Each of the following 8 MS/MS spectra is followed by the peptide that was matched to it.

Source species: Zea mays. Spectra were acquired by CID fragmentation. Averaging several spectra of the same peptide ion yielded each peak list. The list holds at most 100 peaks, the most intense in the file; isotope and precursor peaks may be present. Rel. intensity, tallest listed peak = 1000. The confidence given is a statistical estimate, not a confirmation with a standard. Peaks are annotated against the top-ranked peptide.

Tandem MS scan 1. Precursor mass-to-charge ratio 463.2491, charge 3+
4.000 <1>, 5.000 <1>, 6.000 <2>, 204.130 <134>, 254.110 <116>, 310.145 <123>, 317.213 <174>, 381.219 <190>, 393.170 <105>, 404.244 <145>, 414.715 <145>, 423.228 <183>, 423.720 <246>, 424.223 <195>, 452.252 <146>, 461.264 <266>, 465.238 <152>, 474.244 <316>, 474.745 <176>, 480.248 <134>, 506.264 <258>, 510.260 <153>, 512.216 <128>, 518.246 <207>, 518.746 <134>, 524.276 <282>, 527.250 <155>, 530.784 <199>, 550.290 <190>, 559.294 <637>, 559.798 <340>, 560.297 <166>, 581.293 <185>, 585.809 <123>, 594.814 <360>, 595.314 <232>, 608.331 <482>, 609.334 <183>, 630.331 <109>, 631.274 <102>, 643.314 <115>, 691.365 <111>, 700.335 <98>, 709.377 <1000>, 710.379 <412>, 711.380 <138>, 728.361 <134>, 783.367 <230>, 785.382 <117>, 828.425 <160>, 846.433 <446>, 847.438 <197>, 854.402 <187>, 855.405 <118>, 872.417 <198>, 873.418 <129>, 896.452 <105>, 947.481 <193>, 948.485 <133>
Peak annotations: y7 709.377; y11²⁺ 559.294; y6 608.331; y8 846.433; y7 iso1 710.379; y12²⁺ 594.814; y11²⁺ iso1 559.798; y9²⁺ 474.244; b6-H2O 524.276; y5 461.264; y8²⁺ 423.720; y12²⁺ iso1 595.314; y10²⁺ 530.784; y8 iso1 847.438; y8²⁺ iso1 424.223; y9 947.481; y11-H2O²⁺ 550.290; y6 iso1 609.334; b5-H2O 423.228; y9²⁺ iso1 474.745; y3 317.213; y11²⁺ iso2 560.297; y8-H2O 828.425; b11-H2O²⁺ 527.250; y9-H2O²⁺ 465.238; y4 404.244; y8-H2O²⁺ 414.715; y7 iso2 711.380; y2 204.130; y9 iso1 948.485; b4-H2O 310.145; y12-H2O²⁺ 585.809; b3-NH3 254.110; y7-H2O 691.365; y13²⁺ 630.331; int(TFGS) 393.170
Shortlist:
1. QAAGLTHTFGSIGK: 0.99
Elemental formula: C61H98N18O19; Theoretical neutral mass: 1386.7256 Da

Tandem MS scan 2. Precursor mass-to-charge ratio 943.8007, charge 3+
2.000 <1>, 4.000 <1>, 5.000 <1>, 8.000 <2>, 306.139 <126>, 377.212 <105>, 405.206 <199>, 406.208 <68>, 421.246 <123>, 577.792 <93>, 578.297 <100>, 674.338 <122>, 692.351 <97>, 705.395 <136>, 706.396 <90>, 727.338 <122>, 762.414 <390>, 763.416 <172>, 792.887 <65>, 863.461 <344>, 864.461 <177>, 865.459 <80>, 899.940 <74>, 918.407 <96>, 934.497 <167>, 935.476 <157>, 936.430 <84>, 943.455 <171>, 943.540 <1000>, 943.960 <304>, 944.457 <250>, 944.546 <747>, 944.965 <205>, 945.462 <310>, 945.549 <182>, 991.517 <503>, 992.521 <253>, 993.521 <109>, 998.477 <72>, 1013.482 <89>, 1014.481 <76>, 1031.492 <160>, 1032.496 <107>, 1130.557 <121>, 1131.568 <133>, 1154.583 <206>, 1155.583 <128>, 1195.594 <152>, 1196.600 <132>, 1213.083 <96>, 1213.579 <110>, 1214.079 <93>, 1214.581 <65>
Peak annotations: y10 991.517; y7 762.414; y8 863.461; y10 iso1 992.521; y11 1154.583; b4 405.206; y8 iso1 864.461; y7 iso1 763.416; y9 934.497; b10 1031.492; y6 705.395; b11 iso1 1131.568; y11 iso1 1155.583; b3 306.139; y3 421.246; b11 1130.557; y23²⁺ iso1 1213.579; y10 iso2 993.521; b10 iso1 1032.496; a4 377.212; y11²⁺ iso1 578.297; b9 918.407; y23²⁺ 1213.083; y11²⁺ 577.792; y23²⁺ iso2 1214.079; y6 iso1 706.396; b10-H2O 1013.482; y8 iso2 865.459; b10-H2O iso1 1014.481; y17²⁺ 899.940; y19-NH3²⁺ 998.477; b4 iso1 406.208; y23²⁺ iso3 1214.581
Shortlist:
1. TGFVPEDATIVGNTC[Carbamidomethyl]LYGATGGQVFVR: 0.90
Elemental formula: C125H193N33O40S; Theoretical neutral mass: 2828.3803 Da; Source protein: Ferredoxin-dependent glutamate synthase, chloroplastic (GLSF, P23225); Position in protein: 1442-1468

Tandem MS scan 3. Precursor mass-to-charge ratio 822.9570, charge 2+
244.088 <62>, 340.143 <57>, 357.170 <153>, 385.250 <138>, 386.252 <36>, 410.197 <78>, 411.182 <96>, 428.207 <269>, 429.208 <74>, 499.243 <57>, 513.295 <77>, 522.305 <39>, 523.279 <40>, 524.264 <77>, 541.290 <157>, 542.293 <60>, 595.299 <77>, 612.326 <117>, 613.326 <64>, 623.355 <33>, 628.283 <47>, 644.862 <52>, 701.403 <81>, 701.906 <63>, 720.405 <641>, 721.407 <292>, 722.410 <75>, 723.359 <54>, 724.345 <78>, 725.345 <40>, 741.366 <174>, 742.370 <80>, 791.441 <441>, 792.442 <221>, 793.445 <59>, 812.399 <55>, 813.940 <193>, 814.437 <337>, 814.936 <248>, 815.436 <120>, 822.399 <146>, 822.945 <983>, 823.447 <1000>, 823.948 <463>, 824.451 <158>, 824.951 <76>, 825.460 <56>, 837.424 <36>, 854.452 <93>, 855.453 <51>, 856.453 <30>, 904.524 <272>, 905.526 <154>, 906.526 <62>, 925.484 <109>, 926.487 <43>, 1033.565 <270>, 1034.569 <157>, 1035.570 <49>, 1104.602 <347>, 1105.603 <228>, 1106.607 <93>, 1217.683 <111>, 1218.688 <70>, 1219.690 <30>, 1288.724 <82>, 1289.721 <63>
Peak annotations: prec²⁺ iso1 823.447; prec²⁺ 822.945; y6 720.405; prec²⁺ iso2 823.948; y7 791.441; y10 1104.602; prec-NH3²⁺ 814.437; y6 iso1 721.407; y8 904.524; y9 1033.565; b4 428.207; prec-NH3²⁺ iso1 814.936; y10 iso1 1105.603; y7 iso1 792.442; prec-H2O²⁺ 813.940; b7 741.366; prec²⁺ iso3 824.451; y9 iso1 1034.569; b5 541.290; y8 iso1 905.526; b3 357.170; y3 385.250; prec-NH3²⁺ iso2 815.436; b6 612.326; y11 1217.683; b9 925.484; b4-NH3 411.182; y10 iso2 1106.607; b8 854.452; y12 1288.724; y13²⁺ 701.403; b7 iso1 742.370; b7-NH3 724.345; b4-H2O 410.197; b5-NH3 524.264; a5 513.295; b6-NH3 595.299; y6 iso2 722.410; b4 iso1 429.208; y11 iso1 1218.688; b6 iso1 613.326; y13²⁺ iso1 701.906; y12 iso1 1289.721; b2 244.088; y8 iso2 906.526; b5 iso1 542.293; y7 iso2 793.445; b3-NH3 340.143; b7-H2O 723.359; y12²⁺ 644.862; b8 iso1 855.453; y9 iso2 1035.570; b9 iso1 926.487; b7-NH3 iso1 725.345; b5-H2O 523.279; y4 522.305; y3 iso1 386.252; b8-NH3 837.424; y5 623.355; b8 iso2 856.453; y11 iso2 1219.690
Shortlist:
1. QDIALAELAPTHPIR: 0.99
Elemental formula: C73H121N21O22; Theoretical neutral mass: 1643.8995 Da

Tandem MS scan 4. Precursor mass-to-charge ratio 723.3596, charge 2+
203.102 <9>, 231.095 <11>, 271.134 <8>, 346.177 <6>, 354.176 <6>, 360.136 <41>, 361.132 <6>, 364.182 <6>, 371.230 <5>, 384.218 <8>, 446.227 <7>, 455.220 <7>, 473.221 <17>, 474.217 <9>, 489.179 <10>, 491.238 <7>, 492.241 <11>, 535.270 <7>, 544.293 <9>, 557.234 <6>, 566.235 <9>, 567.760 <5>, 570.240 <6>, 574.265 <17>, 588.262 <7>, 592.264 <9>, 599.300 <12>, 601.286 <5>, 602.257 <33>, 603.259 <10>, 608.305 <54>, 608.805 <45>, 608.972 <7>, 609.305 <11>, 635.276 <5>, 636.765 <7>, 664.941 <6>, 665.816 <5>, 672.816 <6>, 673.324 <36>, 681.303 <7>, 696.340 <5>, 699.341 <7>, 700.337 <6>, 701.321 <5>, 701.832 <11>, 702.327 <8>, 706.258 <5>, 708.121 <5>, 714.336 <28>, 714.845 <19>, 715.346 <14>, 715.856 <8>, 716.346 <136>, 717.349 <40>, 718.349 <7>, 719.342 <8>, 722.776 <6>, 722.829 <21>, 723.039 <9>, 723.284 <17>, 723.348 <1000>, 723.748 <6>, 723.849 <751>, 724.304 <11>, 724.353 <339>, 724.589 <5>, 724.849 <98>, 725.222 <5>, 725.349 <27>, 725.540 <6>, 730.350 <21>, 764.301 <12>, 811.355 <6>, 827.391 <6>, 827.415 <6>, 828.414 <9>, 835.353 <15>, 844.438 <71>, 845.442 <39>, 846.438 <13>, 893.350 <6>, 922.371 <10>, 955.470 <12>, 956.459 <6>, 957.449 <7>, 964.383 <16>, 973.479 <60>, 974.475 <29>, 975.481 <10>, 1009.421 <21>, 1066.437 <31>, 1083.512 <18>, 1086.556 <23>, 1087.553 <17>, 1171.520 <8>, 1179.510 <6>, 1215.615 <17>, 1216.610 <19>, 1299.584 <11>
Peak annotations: prec²⁺ 723.348; prec²⁺ iso1 723.849; prec²⁺ iso2 724.353; y6 716.346; prec²⁺ iso3 724.849; y7 844.438; y8 973.479; y10²⁺ 608.305; y10²⁺ iso1 608.805; b3 360.136; y6 iso1 717.349; y7 iso1 845.442; b5 602.257; y8 iso1 974.475; prec-H2O²⁺ 714.336; y9 1086.556; b6 730.350; y10 iso1 1216.610; prec-H2O²⁺ iso1 714.845; b9 1083.512; y10 1215.615; y9 iso1 1087.553; b4 473.221; a5 574.265; prec-H2O²⁺ iso2 715.346; y7 iso2 846.438; b8 955.470; y10-H2O²⁺ 599.300; b11 1299.584; y10²⁺ iso2 609.305; b2 231.095; y8 iso2 975.481; b5 iso1 603.259; a2 203.102; y4-NH3 474.217; prec-H2O²⁺ iso3 715.856; y9-NH3²⁺ 535.270; y6 iso2 718.349; y8-NH3 iso1 957.449; y4 491.238; int(PQQ) 354.176; int(PQQSE) 570.240; y8-NH3 956.459; y11²⁺ 672.816; b7 827.415; y5-H2O 601.286
Shortlist:
1. TEEIEKPQQSEK: 0.99
Elemental formula: C60H100N16O25; Theoretical neutral mass: 1444.7046 Da

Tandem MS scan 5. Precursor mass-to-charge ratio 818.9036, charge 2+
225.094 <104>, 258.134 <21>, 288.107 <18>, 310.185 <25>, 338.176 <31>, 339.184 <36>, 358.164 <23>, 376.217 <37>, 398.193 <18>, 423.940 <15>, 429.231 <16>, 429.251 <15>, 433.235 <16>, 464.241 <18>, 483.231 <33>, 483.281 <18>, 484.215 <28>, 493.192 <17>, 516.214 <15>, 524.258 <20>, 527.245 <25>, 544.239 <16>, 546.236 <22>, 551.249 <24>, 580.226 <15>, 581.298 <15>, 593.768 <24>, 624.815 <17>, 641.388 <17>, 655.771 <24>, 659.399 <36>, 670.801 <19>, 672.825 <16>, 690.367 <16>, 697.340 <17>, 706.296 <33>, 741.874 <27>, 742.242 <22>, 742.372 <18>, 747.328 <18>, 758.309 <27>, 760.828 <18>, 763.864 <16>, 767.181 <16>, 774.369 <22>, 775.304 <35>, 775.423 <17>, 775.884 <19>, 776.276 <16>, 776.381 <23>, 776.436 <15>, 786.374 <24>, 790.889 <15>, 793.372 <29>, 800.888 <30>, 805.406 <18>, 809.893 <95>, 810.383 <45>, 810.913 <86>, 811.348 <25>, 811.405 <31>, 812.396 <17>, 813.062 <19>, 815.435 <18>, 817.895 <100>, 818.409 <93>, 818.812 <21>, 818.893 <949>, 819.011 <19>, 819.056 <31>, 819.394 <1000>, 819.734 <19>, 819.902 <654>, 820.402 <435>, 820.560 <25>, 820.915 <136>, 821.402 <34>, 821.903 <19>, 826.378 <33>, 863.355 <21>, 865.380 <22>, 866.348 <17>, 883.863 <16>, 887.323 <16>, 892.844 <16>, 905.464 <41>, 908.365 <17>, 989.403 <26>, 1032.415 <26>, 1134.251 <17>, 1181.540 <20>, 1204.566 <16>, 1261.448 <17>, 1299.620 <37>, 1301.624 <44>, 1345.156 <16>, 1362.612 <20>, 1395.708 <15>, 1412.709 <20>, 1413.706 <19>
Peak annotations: prec²⁺ iso1 819.394; prec²⁺ 818.893; prec²⁺ iso2 819.902; prec²⁺ iso3 820.402; b2 225.094; prec-H2O²⁺ 809.893; prec-NH3²⁺ 810.383; y8 905.464; y3 376.217; y12 1299.620; y6 659.399; b3 338.176; a3 310.185; b6-H2O 551.249; b11-H2O²⁺ 593.768; b10²⁺ 546.236; b8 863.355; y2-NH3 258.134; b13 1362.612; y13 1412.709; y13 iso1 1413.706; y6-H2O 641.388; b11 1204.566; b13-H2O²⁺ 672.825; y4 433.235
Shortlist:
1. SHLGSSYMDLLGTQK: 0.99
Elemental formula: C70H113N19O24S; Theoretical neutral mass: 1635.7927 Da

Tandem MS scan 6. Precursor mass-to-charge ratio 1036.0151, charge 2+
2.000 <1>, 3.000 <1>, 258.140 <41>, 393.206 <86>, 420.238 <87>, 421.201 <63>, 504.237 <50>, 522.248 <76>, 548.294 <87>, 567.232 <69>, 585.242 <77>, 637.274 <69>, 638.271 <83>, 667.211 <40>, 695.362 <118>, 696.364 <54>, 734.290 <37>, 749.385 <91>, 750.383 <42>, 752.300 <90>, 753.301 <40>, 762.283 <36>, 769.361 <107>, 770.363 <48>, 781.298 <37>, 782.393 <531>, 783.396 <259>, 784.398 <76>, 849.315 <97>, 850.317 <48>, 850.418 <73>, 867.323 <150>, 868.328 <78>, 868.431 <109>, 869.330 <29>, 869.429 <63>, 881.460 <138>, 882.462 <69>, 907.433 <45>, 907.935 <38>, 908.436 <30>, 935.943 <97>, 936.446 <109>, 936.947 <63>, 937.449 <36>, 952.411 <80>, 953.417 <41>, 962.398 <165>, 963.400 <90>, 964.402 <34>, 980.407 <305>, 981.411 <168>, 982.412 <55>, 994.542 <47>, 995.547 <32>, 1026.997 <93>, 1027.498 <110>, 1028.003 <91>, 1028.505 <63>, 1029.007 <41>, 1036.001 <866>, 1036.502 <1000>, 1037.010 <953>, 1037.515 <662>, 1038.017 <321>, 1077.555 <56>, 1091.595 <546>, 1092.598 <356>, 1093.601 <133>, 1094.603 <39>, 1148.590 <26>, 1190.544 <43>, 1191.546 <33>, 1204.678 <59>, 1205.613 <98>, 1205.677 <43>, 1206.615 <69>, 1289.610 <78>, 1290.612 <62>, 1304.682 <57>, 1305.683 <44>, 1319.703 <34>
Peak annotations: prec²⁺ iso1 1036.502; prec²⁺ iso2 1037.010; prec²⁺ 1036.001; prec²⁺ iso3 1037.515; y10 1091.595; y7 782.393; y10 iso1 1092.598; b9 980.407; y7 iso1 783.396; b9 iso1 981.411; b9-H2O 962.398; b8 867.323; y8 881.460; y10 iso2 1093.601; y6 695.362; prec-H2O²⁺ iso1 1027.498; y17²⁺ iso1 936.446; y17²⁺ 935.943; b8-H2O 849.315; prec-H2O²⁺ 1026.997; prec-H2O²⁺ iso2 1028.003; b7 752.300; b9-H2O iso1 963.400; y5 548.294; y4 420.238; a4 393.206; a9 952.411; b12 1289.610; b8 iso1 868.328; y7 iso2 784.398; b5 522.248; b6 637.274; y8 iso1 882.462; prec-H2O²⁺ iso3 1028.505; b4 421.201; y17²⁺ iso2 936.947; b12 iso1 1290.612; y11 1204.678; b9 iso2 982.412; y6 iso1 696.364; b5-H2O 504.237; b8-H2O iso1 850.317; y9 994.542; y16²⁺ 907.433; y11 iso1 1205.677; b11 1190.544; b3 258.140; a9 iso1 953.417; b7 iso1 753.301; y10 iso3 1094.603; y16²⁺ iso1 907.935; b7-H2O 734.290; y17²⁺ iso3 937.449; b9-H2O iso2 964.402; y12 1319.703; b11 iso1 1191.546; y9 iso1 995.547; y16²⁺ iso2 908.436; b8 iso2 869.330
Shortlist:
1. SLGYTDDDLPLVSFQSVSK: 0.99
Elemental formula: C92H143N21O33; Theoretical neutral mass: 2070.0157 Da

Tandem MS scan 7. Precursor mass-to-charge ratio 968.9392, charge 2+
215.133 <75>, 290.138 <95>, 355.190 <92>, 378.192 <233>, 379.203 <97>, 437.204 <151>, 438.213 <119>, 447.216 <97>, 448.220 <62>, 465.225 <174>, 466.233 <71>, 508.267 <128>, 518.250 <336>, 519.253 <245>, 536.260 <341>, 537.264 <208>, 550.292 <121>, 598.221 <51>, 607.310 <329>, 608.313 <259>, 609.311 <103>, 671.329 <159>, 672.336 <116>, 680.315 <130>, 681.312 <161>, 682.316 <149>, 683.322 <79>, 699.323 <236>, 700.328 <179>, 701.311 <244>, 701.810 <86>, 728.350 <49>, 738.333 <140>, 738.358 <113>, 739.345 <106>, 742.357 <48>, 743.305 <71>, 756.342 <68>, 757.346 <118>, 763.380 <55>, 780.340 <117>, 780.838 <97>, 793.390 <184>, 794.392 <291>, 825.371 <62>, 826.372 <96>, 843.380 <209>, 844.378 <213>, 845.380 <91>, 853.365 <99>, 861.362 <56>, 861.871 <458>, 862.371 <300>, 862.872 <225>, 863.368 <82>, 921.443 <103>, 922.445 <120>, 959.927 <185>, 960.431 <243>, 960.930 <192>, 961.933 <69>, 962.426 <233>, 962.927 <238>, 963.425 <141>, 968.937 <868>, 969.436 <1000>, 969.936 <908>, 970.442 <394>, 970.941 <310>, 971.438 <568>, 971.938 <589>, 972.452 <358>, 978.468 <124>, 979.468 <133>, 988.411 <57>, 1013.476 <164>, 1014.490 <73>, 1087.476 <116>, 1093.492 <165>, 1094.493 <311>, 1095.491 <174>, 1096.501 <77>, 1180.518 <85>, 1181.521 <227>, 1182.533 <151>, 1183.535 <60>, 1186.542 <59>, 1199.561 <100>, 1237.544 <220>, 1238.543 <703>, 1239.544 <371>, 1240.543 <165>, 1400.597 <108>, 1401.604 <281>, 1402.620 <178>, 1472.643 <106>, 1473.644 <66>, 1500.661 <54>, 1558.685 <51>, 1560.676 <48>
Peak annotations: prec²⁺ iso1 969.436; prec²⁺ iso2 969.936; prec²⁺ 968.937; y11 1238.543; y15²⁺ 861.871; prec²⁺ iso3 970.442; y11 iso1 1239.544; b5 536.260; b5-H2O 518.250; y5 607.310; y9 1094.493; y15²⁺ iso1 862.371; y12 1401.604; y5 iso1 608.313; y12²⁺ 701.311; prec-NH3²⁺ 960.431; b6 699.323; b3 378.192; y8-NH3 962.426; y10 1181.521; y15²⁺ iso2 862.872; b8 iso1 844.378; b8 843.380; b5 iso1 537.264; prec-NH3²⁺ iso1 960.930; prec-H2O²⁺ 959.927; y6 793.390; b6 iso1 700.328; y12 iso1 1402.620; b4 465.225; y9 iso1 1095.491; y11 iso2 1240.543; b6-H2O 681.312; a6 671.329; y3 437.204; y10 iso1 1182.533; y8-NH3 iso1 963.425; y8 979.468; a5 508.267; y4 550.292; y7 922.445; y14²⁺ 780.340; a6 iso1 672.336; b7-H2O 738.358; y13 1472.643; y5 iso2 609.311; y15-NH3²⁺ 853.365; b4-H2O 447.216; y14²⁺ iso1 780.838; y2 290.138; b8 iso2 845.380; y12²⁺ iso1 701.810; y15²⁺ iso3 863.368; y9 iso2 1096.501; b2 215.133; b4 iso1 466.233; b7 756.342; y13 iso1 1473.644; b8-H2O 825.371; b4-H2O iso1 448.220; y10 iso2 1183.535; b14 1500.661; a7 728.350
Shortlist:
1. TLYSAYGSN[Deamidated]GQ[Deamidated]WGLFDR: 0.99
Elemental formula: C88H121N21O29; Theoretical neutral mass: 1935.8639 Da

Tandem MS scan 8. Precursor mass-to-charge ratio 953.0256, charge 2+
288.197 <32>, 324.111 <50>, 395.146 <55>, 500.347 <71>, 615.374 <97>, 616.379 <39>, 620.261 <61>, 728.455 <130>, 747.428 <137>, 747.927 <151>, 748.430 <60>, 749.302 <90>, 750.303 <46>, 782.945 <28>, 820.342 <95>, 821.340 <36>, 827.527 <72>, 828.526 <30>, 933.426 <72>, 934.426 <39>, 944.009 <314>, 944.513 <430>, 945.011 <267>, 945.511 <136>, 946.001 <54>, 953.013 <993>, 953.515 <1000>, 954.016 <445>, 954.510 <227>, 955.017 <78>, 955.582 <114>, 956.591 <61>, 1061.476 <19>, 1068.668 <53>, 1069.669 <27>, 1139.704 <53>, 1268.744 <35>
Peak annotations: prec²⁺ iso1 953.515; prec²⁺ 953.013; prec²⁺ iso2 954.016; prec-NH3²⁺ 944.513; prec-H2O²⁺ 944.009; prec-NH3²⁺ iso1 945.011; prec²⁺ iso3 954.510; y13²⁺ iso1 747.927; y13²⁺ 747.428; prec-NH3²⁺ iso2 945.511; y6 728.455; y8 955.582; y5 615.374; b8-NH3 820.342; b7-NH3 749.302; b9-NH3 933.426; y7 827.527; y4 500.347; y8 iso1 956.591; b6-NH3 620.261; y13²⁺ iso2 748.430; b4-NH3 395.146; prec-NH3²⁺ iso3 946.001; y9 1068.668; y10 1139.704; b3-NH3 324.111; b7-NH3 iso1 750.303; y5 iso1 616.379; b9-NH3 iso1 934.426; b8-NH3 iso1 821.340; y11 1268.744; y2 288.197; y7 iso1 828.526; y14²⁺ 782.945; y9 iso1 1069.669; b10-NH3 1061.476
Shortlist:
1. QPDAPQEALQVLDIVLR: 0.99
Elemental formula: C84H141N23O27; Theoretical neutral mass: 1904.0367 Da